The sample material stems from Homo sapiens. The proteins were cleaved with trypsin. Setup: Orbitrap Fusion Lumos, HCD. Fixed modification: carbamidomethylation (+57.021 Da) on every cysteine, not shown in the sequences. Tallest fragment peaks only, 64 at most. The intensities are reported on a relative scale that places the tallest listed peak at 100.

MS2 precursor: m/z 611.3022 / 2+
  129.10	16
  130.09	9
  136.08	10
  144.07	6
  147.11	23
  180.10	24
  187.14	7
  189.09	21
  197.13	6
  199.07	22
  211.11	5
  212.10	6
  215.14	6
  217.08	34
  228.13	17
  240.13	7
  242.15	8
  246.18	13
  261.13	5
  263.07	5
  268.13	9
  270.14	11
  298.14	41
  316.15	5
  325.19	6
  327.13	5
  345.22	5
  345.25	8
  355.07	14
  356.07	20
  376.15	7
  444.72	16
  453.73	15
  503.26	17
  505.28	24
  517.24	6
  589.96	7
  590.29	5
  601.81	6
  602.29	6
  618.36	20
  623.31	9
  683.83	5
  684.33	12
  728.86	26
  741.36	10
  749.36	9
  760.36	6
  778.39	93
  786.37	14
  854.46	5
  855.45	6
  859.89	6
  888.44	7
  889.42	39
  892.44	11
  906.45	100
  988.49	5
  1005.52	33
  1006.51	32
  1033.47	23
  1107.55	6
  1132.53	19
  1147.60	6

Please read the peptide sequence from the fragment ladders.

Precursor record: m/z 611.3022 | charge 2+ | neutral mass 1220.590 Da.

y ladder (C-terminus first), start = water + proton (19.018):
y1 147.11: +128.09 = K
y2 246.18: +99.07 = V
y3 345.25: +99.07 = V
y4 505.28: +160.03 = C(+57.02)
y5 618.36: +113.08 = L/I
y6 778.39: +160.03 = C(+57.02)
y7 906.45: +128.06 = Q
y8 1005.52: +99.07 = V
Remainder from the last y ion to MH+: 216.08 = possibly D + T, or E + S (order not shown)

b ions: N-terminus first, starting mass one proton (1.007):
b2 217.08: +216.07 = possibly D + T, or E + S (order not shown)
b3 316.15: +99.07 = V

Together the steps give <gap 216.07>VQCLCVVK, with each open stretch written as its mass. I and L are not distinguished.

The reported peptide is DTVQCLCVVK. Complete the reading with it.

216.07 = DT (calculated 216.075)
Whole peptide: calculated 1220.589 Da, measured 1220.590.

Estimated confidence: 0.99
Peak identities:
y7: 906.45
y6: 778.39
b3-H2O: 298.14
y7-NH3: 889.42
b2: 217.08
y8: 1005.52
y4: 505.28
y1: 147.11
b2-H2O: 199.07
a2: 189.09
y5: 618.36
internal-VQ: 228.13
y8²⁺: 503.26
y1-H2O: 129.10
y7²⁺: 453.73
y2: 246.18
y1-NH3: 130.09
y3: 345.25
parent-H2O²⁺: 602.29
b3: 316.15
y8-NH3: 988.49
Probably co-isolated: IM[Oxidation]DPNIVGSEHYDVAR/3 at m/z 611.29, with b2 261.13, y3 345.22, b3 376.15, y5 623.31, y9 1033.47, y10 1132.53